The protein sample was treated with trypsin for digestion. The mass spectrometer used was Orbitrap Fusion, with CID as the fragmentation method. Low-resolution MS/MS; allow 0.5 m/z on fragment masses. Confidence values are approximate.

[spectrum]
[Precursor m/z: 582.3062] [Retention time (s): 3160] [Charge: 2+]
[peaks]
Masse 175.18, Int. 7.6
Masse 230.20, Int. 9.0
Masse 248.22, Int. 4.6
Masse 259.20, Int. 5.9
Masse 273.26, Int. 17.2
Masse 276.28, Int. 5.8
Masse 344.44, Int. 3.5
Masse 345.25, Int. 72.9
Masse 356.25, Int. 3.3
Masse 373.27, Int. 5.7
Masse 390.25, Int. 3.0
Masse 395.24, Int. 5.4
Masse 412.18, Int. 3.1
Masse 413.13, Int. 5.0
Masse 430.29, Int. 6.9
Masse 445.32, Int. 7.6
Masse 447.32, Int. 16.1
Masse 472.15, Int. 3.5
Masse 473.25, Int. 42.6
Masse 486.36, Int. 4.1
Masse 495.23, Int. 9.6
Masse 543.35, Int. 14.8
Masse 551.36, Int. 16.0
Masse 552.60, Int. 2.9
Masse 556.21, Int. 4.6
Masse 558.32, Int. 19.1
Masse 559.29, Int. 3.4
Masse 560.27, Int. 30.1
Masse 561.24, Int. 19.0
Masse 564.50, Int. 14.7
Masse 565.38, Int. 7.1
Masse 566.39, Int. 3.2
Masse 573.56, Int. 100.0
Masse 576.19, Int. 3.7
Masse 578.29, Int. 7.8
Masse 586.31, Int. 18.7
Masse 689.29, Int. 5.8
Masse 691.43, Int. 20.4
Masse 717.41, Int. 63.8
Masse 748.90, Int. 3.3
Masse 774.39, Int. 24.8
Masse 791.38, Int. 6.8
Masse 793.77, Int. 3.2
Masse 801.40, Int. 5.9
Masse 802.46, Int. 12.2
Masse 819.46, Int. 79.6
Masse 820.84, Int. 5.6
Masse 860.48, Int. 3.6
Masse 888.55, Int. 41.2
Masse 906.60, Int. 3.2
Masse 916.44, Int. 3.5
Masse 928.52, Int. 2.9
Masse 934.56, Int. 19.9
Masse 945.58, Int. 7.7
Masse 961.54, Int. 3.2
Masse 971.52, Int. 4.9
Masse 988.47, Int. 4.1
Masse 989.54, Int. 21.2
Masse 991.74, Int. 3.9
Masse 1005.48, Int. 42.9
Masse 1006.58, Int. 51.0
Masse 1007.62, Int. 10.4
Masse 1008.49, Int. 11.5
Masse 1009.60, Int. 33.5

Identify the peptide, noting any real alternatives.
[+229.1629]-DQLMGNTR 99%

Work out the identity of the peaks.
175.18 [y1]; 276.28 [y2]; 390.25 [y3]; 447.32 [y4]; 578.29 [y5]; 691.43 [y6]; 819.46 [y7]; 345.25 [b1]; 473.25 [b2]; 586.31 [b3]; 717.41 [b4]; 774.39 [b5]; 888.55 [b6]; 989.54 [b7]; 259.20 [y2-NH3]; 373.27 [y3-NH3]; 430.29 [y4-NH3]; 801.40 [y7-H2O]; 802.46 [y7-NH3]; 971.52 [b7-H2O]; 445.32 [a2]; 558.32 [a3]; 860.48 [a6]; 961.54 [a7]; 573.56 [prec-H2O++]

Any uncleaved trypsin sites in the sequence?
No site was missed.

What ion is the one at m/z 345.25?
m/z 345.25 is assigned as b1, that is, the first residue (D), charge 1+.

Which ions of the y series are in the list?
y1, y2, y3, y4, y5, y6 and y7.

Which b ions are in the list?
b1, b2, b3, b4, b5, b6 and b7.